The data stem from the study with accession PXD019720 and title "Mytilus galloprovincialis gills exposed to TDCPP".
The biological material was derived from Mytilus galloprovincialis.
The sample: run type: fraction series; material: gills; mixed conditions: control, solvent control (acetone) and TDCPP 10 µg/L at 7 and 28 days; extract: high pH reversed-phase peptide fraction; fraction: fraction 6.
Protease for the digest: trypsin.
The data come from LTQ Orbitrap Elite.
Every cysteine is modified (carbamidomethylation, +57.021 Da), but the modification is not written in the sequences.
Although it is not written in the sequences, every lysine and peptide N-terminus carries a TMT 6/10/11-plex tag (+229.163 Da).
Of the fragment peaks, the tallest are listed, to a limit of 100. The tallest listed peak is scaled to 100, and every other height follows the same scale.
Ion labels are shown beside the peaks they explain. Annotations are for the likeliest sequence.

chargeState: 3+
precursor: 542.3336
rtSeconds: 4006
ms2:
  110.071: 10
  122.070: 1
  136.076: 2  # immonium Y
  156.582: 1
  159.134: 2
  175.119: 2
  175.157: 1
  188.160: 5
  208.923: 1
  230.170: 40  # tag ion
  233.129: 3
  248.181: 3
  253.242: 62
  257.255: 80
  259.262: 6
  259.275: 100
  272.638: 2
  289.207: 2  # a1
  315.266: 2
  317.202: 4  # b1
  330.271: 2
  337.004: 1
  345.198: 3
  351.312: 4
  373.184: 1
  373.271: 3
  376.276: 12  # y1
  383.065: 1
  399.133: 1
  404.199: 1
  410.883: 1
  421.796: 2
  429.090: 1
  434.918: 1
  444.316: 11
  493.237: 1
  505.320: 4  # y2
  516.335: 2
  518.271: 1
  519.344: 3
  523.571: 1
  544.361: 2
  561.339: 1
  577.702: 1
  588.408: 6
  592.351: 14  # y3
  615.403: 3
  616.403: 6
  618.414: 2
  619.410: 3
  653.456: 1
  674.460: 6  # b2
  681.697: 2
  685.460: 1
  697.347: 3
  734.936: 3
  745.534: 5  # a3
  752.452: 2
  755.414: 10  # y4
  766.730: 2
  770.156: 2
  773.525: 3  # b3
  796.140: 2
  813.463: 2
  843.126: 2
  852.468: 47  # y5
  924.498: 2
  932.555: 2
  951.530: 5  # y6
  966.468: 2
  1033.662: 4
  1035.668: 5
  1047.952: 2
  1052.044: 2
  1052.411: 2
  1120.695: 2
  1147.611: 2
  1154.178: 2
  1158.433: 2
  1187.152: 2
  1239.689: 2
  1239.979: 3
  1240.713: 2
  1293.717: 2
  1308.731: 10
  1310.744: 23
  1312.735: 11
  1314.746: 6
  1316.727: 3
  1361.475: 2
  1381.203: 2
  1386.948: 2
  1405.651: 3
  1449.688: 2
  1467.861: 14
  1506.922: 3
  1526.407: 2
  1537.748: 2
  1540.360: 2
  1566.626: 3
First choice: SKVPYSEK
P(correct): 0.99
Molecular formula: C66[13C]12H128N13[15N]3O20; Precursor error: -0.9 ppm; Backbone bonds with an ion: 7 of 7; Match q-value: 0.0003; From protein: Ubiquitin carboxyl-terminal hydrolase 7 (MGAL_10B065698, A0A8B6CAT0); Protein's organism: Mytilus galloprovincialis